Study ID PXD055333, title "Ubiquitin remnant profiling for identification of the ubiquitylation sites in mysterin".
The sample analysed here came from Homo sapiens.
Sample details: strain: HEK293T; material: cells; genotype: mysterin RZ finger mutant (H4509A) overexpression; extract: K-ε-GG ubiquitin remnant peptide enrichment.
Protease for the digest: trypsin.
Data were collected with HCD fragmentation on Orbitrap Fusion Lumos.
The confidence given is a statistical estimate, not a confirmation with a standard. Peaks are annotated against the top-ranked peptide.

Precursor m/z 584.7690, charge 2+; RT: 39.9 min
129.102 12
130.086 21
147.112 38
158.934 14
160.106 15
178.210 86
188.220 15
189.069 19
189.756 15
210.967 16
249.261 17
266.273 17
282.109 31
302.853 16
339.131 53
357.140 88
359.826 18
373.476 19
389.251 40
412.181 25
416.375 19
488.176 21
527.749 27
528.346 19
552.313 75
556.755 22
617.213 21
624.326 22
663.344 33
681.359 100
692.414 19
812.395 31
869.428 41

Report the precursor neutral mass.
1167.523 Da, found by subtracting 1.00728 from the m/z and multiplying the difference by 2.

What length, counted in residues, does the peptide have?
Length: 9 residues.

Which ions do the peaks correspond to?
y1 +K	147.112
y2 +K(+114.04)	389.251
y3 +Y	552.313
y4 +E	681.359
y5 +M	812.395
y6 +G	869.428
b4	357.140
b5 +M	488.176
b6 +E	617.213
y1-H2O	129.102
y1-NH3	130.086
y4-H2O	663.344
b3-H2O	282.109
b4-H2O	339.131
int. GM	189.069

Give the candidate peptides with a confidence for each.
#1 (-17.03)-QTSGMEYK(+114.04)K - 0.99

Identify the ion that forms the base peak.
The m/z 681.359 peak is y4, meaning the last 4 residues (EYKK), charge 1+.

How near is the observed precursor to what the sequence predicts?
That is an error of +0.4 ppm, since the calculated m/z is 584.7688.